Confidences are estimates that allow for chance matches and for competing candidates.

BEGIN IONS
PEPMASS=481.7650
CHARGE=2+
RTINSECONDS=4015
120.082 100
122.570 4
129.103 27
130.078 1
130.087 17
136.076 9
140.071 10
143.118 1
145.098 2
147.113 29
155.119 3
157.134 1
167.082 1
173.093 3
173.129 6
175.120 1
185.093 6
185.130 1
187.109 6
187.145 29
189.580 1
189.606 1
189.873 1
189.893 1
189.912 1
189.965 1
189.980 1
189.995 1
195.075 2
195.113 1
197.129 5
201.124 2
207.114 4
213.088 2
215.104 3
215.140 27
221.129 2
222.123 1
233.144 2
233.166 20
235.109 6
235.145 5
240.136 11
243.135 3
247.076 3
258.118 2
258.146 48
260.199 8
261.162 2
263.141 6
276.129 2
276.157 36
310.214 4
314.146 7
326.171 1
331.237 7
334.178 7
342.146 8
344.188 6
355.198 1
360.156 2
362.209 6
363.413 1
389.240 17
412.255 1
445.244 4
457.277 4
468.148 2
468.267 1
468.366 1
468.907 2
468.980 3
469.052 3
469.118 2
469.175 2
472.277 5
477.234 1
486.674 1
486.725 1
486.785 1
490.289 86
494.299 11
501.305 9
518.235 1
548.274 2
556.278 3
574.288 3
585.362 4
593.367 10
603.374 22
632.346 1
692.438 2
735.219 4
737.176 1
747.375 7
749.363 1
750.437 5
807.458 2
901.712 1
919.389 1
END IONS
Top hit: [-17.0265]-QTFITLEK (0.99)
Elemental formula: C45H71N9O14 | Theoretical neutral mass: 961.5120 Da | Precursor mass error: +3.5 ppm | Explained intensity: 69% | Bond coverage: 6 of 7 | Protein: Telomere-associated protein RIF1 (RIF1, Q5UIP0) | Position in protein: 1219-1226 | Species: Homo sapiens
Assigned peaks: [(120.08, "F immonium"), (129.10, "y1-H2O"), (130.09, "y1-NH3"), (147.11, "y1"), (185.09, "a2"), (187.15, "internal IT-CO"), (195.08, "b2-H2O"), (197.13, "internal IT-H2O"), (213.09, "b2"), (215.14, "internal IT"), (233.17, "internal FI-CO"), (243.14, "internal LE"), (258.15, "y2-H2O"), (261.16, "internal FI"), (276.16, "y2"), (342.15, "b3-H2O"), (360.16, "b3"), (362.21, "internal TFI"), (389.24, "y3"), (472.28, "y4-H2O"), (490.29, "y4"), (556.28, "b5-H2O"), (574.29, "b5"), (585.36, "y5-H2O"), (603.37, "y5"), (750.44, "y6")]
Likely co-fragmented peptide: KTVTAMDVVYALK/3 at m/z 480.27, with y2 260.20, y3 331.24, y4 494.30, b5 501.31, y5 593.37, b6 632.35, y6 692.44, b7 747.38

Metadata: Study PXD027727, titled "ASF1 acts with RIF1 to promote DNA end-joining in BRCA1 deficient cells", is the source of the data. Material from Homo sapiens was analysed. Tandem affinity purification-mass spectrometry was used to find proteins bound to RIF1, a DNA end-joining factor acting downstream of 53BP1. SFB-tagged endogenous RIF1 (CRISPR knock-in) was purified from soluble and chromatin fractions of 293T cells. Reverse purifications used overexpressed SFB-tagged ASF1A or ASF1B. Conditions of this sample: strain: HEK293T; material: cells; genotype: SFB tag knock-in at endogenous RIF1 N-terminus; treatment: bait: SFB-RIF1; extract: chromatin fraction, tandem affinity purification. Protease used: trypsin. Acquired on Q Exactive HF with HCD.